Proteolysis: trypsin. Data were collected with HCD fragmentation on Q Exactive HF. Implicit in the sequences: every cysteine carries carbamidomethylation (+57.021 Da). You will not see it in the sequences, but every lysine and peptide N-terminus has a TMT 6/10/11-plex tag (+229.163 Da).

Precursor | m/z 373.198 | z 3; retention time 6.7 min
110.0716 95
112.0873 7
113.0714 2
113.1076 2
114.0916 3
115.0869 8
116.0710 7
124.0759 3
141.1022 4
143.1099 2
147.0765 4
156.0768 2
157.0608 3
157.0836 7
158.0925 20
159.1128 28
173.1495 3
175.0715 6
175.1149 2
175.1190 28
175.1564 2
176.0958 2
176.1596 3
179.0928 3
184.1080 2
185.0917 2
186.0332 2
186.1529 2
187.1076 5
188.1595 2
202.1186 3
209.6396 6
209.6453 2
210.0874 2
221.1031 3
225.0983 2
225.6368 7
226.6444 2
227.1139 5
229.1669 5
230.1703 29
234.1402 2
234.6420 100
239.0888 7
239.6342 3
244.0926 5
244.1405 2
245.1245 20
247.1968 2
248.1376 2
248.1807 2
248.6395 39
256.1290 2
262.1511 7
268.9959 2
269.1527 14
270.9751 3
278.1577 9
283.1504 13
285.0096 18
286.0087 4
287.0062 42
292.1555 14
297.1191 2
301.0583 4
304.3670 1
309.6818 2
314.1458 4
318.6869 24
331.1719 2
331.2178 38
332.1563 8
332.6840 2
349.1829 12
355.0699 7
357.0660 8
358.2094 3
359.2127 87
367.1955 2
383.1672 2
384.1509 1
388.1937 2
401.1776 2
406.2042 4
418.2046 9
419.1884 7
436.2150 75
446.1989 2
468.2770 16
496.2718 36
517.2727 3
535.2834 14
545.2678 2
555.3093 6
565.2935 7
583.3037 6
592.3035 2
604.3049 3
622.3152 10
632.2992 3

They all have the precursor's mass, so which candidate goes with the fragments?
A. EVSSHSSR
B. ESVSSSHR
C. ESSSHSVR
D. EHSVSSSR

Choose D, EHSVSSSR. Per candidate, the matched b and y ions number 4 for A, 2 for B, 2 for C and 11 for D.

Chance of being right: 99%
What each peak is: 175.1190 y1, 262.1511 y2, 349.1829 y3, 436.2150 y4, 535.2834 y5, 622.3152 y6, 359.2127 b1, 496.2718 b2, 248.6395 b2²⁺, 583.3037 b3, 292.1555 b3²⁺, 158.0925 y1-NH3, 244.1405 y2-H2O, 245.1245 y2-NH3, 331.1719 y3-H2O, 332.1563 y3-NH3, 418.2046 y4-H2O, 419.1884 y4-NH3, 517.2727 y5-H2O, 604.3049 y6-H2O, 239.6342 b2-H2O²⁺, 565.2935 b3-H2O, 283.1504 b3-H2O²⁺, 332.6840 b4-H2O²⁺, 331.2178 a1, 468.2770 a2, 555.3093 a3, 367.1955 parent-H2O³⁺, 147.0765 internal-SS-CO, 157.0608 internal-SS-H2O, 159.1128 internal-SV-CO, 175.0715 internal-SS, 187.1076 internal-SV, 225.0983 internal-HS, 110.0716 H immonium, 112.0873 R-NH3 immonium, 230.1703 intact tag